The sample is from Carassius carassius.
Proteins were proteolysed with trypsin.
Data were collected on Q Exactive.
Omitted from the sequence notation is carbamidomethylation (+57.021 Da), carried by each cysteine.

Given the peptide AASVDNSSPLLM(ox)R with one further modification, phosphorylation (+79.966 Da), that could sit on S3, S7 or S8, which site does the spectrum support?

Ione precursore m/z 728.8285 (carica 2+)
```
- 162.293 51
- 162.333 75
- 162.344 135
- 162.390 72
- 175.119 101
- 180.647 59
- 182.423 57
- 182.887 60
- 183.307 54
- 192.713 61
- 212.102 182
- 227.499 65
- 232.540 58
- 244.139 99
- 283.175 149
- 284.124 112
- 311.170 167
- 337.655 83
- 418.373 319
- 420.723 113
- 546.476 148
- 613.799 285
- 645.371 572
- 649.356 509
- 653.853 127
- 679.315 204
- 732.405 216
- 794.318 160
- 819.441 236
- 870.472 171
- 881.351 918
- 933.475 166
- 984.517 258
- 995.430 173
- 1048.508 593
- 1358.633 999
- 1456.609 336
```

The modification must be on S3, not on S7, to fit y7 at 819.441, y8 at 933.475 and y9 at 1048.508. A fit to y6 at 732.405, y7 at 819.441 and y9 at 1048.508 is obtained with S3 and not with S8. The modification is assigned to S3: AAS(ph)VDNSSPLLM(ox)R.

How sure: 99%
Peak labels:
ion	m/z
y1	175.119
b3-H3PO4	212.102
b4-H3PO4	311.170
y5	645.371
y6	732.405
y7	819.441
y8	933.475
y9	1048.508